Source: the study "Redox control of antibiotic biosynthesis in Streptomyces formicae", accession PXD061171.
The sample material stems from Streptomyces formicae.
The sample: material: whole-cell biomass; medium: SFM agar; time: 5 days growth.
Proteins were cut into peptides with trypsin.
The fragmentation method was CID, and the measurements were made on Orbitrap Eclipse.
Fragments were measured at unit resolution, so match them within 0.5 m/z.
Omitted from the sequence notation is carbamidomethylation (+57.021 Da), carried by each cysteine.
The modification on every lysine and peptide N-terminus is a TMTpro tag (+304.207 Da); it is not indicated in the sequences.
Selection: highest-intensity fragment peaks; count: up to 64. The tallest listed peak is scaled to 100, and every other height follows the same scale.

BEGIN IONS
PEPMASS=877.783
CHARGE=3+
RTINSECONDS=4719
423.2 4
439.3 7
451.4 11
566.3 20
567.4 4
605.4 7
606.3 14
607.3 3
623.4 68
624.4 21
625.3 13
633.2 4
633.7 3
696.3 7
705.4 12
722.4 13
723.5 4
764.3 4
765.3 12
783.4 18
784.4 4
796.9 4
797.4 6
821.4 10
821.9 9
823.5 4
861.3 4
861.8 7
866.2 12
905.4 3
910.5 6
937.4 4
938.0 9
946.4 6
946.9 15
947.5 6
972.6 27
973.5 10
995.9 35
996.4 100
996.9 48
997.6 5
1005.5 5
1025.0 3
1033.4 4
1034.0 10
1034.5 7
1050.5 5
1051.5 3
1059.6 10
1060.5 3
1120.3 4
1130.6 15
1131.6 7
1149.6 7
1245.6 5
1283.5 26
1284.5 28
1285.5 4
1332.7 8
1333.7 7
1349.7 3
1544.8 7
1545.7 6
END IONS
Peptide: YGDSEYTYPVIESTVGDK, confident, 98%
Modified residues: only the fixed ones
Molecular formula: C106[13C]14H181N21[15N]4O40
Share of listed intensity explained: 48%
From protein: Citrate synthase (KY5_2891c, A0A291Q874)
Position in protein: 13-30
Order not shown by the fragments: Y1-D3, S4-Y8, P9-I11
Peak annotations: 996.4 y15++, 623.4 y3, 995.9 b15-H2O++, 1283.5 b8, 624.4 y3 iso1, 566.3 y2, 606.3 y3-NH3, 722.4 y4, 705.4 y4-NH3, 451.4 y1, 1034.0 b16++, 605.4 y3-H2O, 910.5 y6, 946.4 b14-H2O++, 567.4 y2 iso1, 823.5 y5, 796.9 b11++, 723.5 y4 iso1, 607.3 y3-NH3 iso1